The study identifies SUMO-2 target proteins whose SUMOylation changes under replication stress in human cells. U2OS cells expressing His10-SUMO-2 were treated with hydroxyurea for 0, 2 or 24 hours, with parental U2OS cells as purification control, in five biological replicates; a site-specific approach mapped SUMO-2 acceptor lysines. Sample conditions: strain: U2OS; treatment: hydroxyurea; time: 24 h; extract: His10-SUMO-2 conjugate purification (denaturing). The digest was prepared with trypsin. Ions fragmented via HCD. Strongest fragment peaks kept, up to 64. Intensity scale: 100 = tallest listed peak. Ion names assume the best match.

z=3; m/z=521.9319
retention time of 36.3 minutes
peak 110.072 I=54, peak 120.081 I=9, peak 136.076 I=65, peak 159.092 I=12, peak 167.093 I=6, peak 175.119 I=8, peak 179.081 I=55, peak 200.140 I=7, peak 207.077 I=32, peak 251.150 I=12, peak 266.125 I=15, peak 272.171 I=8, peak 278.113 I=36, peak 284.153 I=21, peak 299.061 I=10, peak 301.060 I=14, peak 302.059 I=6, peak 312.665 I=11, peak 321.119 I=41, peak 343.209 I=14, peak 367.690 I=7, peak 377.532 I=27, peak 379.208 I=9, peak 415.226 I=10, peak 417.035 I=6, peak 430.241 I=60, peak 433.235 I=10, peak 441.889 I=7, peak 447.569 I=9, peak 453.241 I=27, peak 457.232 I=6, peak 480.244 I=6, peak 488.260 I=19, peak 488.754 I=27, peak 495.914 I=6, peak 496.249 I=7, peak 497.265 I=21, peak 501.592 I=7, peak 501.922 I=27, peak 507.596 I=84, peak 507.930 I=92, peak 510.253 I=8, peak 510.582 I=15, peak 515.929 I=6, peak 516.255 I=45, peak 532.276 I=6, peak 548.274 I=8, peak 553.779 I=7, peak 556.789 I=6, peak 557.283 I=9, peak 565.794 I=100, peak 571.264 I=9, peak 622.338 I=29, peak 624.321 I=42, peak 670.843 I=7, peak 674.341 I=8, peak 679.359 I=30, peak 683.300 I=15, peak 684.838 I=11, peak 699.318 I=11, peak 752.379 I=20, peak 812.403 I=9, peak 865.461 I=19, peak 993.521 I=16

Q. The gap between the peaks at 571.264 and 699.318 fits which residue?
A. The separation is 128.054, consistent with glutamine (Q) at residue mass 128.059.

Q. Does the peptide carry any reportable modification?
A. Yes, the following: carbamylation on the N-terminus.

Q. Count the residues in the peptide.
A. Length: 13 residues.

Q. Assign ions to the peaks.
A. y_1 +R at 175.119, y_2 +P at 272.171, y_3 +A at 343.209, y_4 +S at 430.241, y_5(2+) +H at 284.153, y_6 +G at 624.321, y_6(2+) at 312.665, y_7 +Q at 752.379, y_8 +I at 865.461, y_8(2+) at 433.235, y_9 +Q at 993.521, y_9(2+) at 497.265, y_10(2+) +H at 565.794, y_10(3+) at 377.532, y_11(2+) +L at 622.338, y_11(3+) at 415.226, y_12(2+) +N at 679.359, y_12(3+) at 453.241, b_1 +(carb)-Y at 207.077, b_2 +N at 321.119, b_4 +LH at 571.264, b_5 +Q at 699.318, b_6 +I at 812.403, y_7-H2O(2+) at 367.690, y_9-H2O(2+) at 488.260, y_9-NH3(2+) at 488.754, y_10-H2O(2+) at 556.789, y_10-NH3(2+) at 557.283, y_12-NH3(2+) at 670.843, a_1 at 179.081, p-H2O(3+) at 515.929, p-NH3(3+) at 516.255, internal LH at 251.150, internal HQ at 266.125, internal LHQ at 379.208, imm. H at 110.072, imm. Y at 136.076

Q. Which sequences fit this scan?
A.
1) (carb)-YNLHQIQGHSAPR [99%]